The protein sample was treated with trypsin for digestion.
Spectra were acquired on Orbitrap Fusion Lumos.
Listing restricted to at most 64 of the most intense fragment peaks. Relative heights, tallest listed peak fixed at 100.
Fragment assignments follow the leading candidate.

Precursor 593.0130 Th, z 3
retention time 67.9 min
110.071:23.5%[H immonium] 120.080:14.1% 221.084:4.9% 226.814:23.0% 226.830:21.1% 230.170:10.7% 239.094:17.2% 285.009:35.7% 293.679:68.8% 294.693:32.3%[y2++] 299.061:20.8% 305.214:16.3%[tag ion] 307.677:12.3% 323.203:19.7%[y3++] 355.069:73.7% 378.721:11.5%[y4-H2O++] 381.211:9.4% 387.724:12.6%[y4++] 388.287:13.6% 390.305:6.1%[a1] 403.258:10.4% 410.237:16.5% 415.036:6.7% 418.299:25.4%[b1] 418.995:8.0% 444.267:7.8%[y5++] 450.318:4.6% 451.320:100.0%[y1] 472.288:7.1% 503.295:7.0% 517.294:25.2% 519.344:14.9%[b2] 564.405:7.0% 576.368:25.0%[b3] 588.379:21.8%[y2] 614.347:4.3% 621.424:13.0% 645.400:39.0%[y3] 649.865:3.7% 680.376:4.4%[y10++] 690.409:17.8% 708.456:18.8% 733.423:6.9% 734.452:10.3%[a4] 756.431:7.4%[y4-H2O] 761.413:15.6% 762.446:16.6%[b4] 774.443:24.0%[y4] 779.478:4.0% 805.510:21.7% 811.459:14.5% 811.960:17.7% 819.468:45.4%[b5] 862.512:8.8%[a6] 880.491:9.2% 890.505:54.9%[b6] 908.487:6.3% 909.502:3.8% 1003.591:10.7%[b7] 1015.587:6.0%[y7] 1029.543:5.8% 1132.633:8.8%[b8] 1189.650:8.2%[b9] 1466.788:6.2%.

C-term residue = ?
Lysine, K.

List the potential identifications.
[TMTpro]-ITGWGALEGHK[TMTpro], 99%

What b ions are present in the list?
b1, b2, b3, b4, b5, b6, b7, b8 and b9.

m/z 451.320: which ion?
Ion y1 is the peak at m/z 451.320: the last residue (K), charge 1+.

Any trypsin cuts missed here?
None.